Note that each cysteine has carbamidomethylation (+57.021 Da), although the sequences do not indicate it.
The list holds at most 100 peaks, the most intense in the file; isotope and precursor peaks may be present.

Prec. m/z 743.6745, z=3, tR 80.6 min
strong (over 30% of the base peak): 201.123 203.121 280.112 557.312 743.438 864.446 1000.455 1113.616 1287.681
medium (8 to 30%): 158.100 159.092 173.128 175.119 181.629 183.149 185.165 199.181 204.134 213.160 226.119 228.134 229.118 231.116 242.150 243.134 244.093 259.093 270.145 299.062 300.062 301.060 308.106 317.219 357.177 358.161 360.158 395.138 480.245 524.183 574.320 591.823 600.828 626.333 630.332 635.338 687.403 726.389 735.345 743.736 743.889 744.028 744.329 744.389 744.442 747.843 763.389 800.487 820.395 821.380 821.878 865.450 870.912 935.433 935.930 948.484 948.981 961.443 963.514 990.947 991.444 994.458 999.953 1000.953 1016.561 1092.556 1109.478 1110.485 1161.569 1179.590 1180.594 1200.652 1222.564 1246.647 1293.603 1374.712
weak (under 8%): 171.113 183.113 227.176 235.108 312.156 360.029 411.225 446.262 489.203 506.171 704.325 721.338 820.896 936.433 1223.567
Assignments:
- 721.338: y6
- 994.458: y8 +CL
- 1109.478: y9 +D
- 1222.564: y10 +I
- 1293.603: y11 +A
- 704.325: y12++ +N
- 747.843: y13++ +S
- 821.380: y14++ +F
- 870.912: y15++ +V
- 935.433: y16++ +E
- 999.953: y17++ +E
- 231.116: b2 +MV
- 360.158: b3 +E
- 489.203: b4 +E
- 735.345: b6 +VF
- 990.947: y17-H2O++
- 991.444: y17-NH3++
- 203.121: a2
- 358.161: int. VEE
- 821.878: y14++ isotope
- 935.930: y16++ isotope
- 936.433: y16++ 2nd isotope
- 1000.455: y17++ isotope
- 1000.953: y17++ 2nd isotope
- 1110.485: y9 isotope
- 1223.567: y10 isotope
Suggested sequence: MVEEVFSNAIDCLSDEDKK (0.99)
Elemental formula: C93H149N23O36S2
Theoretical neutral mass: 2227.9977 Da
Precursor error: +1.8 ppm
Share of listed intensity explained: 26%
Cleavages seen: 11 of 18
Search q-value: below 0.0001
Precursor neutral mass: 2228.002 Da
Order not fixed by the main ion series: M1-V2, C12-L13, S14-K19

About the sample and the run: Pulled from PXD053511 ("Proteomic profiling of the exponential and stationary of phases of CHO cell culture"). Species of origin: Cricetulus griseus. Recorded for this sample: strain: CHO-K1GS (non-antibody producing); material: cell pellet; medium: CD FortiCHO with 4 mM L-glutamine; treatment: cycloheximide before harvest; dose: 100 µg/ml for 5 min; time: 96 h (exponential phase). Proteolysis: trypsin. Which instrument and fragmentation? Orbitrap Eclipse and HCD.